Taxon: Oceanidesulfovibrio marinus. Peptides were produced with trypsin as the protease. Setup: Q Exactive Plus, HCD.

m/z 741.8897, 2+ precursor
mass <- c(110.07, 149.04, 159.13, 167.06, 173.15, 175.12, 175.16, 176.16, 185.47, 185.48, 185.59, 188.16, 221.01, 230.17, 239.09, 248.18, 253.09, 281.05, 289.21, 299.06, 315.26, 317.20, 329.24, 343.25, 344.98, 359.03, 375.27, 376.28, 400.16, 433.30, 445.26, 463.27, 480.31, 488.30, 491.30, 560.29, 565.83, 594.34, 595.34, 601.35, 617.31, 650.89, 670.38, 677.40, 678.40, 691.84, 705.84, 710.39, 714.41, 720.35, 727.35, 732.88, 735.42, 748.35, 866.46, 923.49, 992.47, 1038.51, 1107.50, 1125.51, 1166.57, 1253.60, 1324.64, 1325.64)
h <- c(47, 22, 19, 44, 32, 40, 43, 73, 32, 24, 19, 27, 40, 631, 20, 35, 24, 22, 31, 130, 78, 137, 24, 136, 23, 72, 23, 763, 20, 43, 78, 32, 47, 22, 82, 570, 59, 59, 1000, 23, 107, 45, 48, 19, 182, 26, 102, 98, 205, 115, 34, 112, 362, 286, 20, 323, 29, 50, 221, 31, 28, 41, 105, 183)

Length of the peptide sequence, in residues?
The peptide has 9 residues.

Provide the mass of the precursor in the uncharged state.
The expression (m/z − 1.00728) × 2 evaluates to 1481.765 Da.

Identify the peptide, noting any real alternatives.
(tmt)-SQDGMPFDK(tmt)
Confidence: 0.99

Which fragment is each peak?
  376.28 y1
  230.17 whole tag
  560.29 b3
  735.42 y4
  923.49 y6
  748.35 b5
  1107.50 b8
  317.20 b1
  720.35 a5
  732.88 prec-H2O++
  617.31 b4
  491.30 y2
  445.26 b2
  1038.51 y7
  289.21 a1
  992.47 b7
  1166.57 y8
  866.46 y5

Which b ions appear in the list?
b1, b2, b3, b4, b5, b7 and b8.

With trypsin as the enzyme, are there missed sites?
Zero.

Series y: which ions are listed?
y1, y2, y4, y5, y6, y7 and y8.